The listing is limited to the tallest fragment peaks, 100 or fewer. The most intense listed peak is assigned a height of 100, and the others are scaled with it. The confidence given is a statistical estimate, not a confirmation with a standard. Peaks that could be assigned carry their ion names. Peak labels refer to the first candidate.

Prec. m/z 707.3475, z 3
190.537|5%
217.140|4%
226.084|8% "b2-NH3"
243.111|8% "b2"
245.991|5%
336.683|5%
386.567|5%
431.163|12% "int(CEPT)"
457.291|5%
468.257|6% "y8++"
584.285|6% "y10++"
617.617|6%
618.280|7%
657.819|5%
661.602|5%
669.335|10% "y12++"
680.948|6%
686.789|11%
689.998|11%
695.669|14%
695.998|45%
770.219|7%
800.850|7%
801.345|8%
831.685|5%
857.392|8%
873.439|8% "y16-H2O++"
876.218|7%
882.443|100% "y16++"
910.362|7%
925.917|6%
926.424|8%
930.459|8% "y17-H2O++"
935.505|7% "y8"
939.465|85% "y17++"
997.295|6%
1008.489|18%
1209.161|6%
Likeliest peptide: NQNPDLTGLCEPTPQDHIK
Estimated confidence: probable, 90%
Modified residues: none
Formula: C89H142N26O32S
Matched intensity: 53%
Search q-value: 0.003
From protein: E3 ubiquitin-protein ligase CBL (CBL, P22681)
Location: 344-362

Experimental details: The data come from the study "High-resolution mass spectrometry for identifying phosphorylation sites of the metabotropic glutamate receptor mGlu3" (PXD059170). This one is from Homo sapiens. The study determined cryo-EM structures of the metabotropic glutamate receptor mGlu3 bound to beta-arrestin 1 and used mass spectrometry to confirm the receptor phosphorylation sites introduced by GRK2. A single purified mGlu3-beta-arrestin1-scFv30 complex from co-transfected HEK293F cells was digested, phosphopeptide-enriched and analysed. Sample conditions: strain: HEK293F; material: purified mGlu3-beta-arrestin1-scFv30 protein complex; genotype: co-expression of FLAG-mGlu3, beta-arrestin1-scFv30 and GRK2; medium: SMM293-TII expression medium; time: 48 h post-transfection; extract: Fe-NTA phosphopeptide enrichment of tryptic digest. Digestion was done with trypsin. Spectra from Orbitrap Fusion, fragmentation method CID.